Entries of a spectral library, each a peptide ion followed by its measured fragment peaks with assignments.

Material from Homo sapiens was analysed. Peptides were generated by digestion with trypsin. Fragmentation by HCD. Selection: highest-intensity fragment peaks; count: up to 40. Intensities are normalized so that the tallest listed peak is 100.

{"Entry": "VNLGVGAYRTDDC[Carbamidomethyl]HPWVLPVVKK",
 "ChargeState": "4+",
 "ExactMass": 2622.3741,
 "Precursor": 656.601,
 "msms": {"214.118": [100, "b2+"], "129.102": [96, "y1-H2O+"], "533.344": [44, "y9++"], "766.400": [41, "y20+++"], "804.095": [37, "y21+++"], "110.071": [37, "immonium H"], "147.113": [33, "y1+"], "1065.682": [32, "y9+"], "197.092": [27, "b2-NH3+"], "275.207": [24, "y2+"], "714.371": [24, "y18+++"], "367.198": [23, "b4-NH3+"], "169.097": 23, "842.108": [21, "y22+++"], "130.086": [19, "y1-NH3+"], "864.399": 18, "570.400": [17, "y5+"], "681.890": [16, "y11++"], "284.139": [15, "internal PW"], "782.549": [15, "y7+"], "200.139": [14, "internal NL-CO"], "186.124": [14, "a2+"], "921.438": 14, "228.170": [12, "internal VK"], "383.207": [12, "internal PWV"], "747.393": [12, "y19+++"], "1232.512": 11, "683.483": [11, "y6+"], "1345.598": 11, "920.943": 10, "339.202": 10, "298.096": [10, "internal C[Carbamidomethyl]H"], "136.076": [10, "immonium Y"], "935.419": 9, "228.135": [9, "internal NL"], "1048.507": 9, "836.428": 9, "968.627": [9, "y8+"], "294.181": 9, "779.332": 8}}
Chance of being right: 99%

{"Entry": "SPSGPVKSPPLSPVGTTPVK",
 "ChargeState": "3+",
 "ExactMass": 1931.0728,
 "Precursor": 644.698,
 "msms": {"798.471": [100, "y8+"], "399.739": [94, "y8++"], "129.102": [88, "y1-H2O+"], "157.097": [64, "a2+"], "602.353": [64, "y6+"], "147.112": [56, "y1+"], "885.505": [55, "y9+"], "498.267": 50, "185.092": [45, "b2+"], "143.118": 43, "790.375": 36, "701.419": [35, "y7+"], "169.133": [34, "internal PV-CO"], "136.075": 31, "130.086": [31, "y1-NH3+"], "626.364": 31, "343.232": [29, "y3+"], "120.081": 26, "1134.608": [26, "b12+"], "110.072": 25, "433.276": 24, "197.129": [22, "internal PV"], "419.228": [22, "b9++"], "516.281": 21, "990.492": 20, "141.102": 20, "1047.595": [19, "b11+"], "726.381": 18, "313.151": 17, "210.026": 17, "1192.689": [17, "y12+"], "300.170": 16, "525.269": [16, "b6+"], "254.114": [16, "b3-H2O+"], "596.854": [16, "y12++"], "443.257": [16, "y9++"], "998.594": [16, "y10+"], "638.333": 15, "627.355": 15, "740.394": [15, "b8+"]}}
Chance of being right: 99%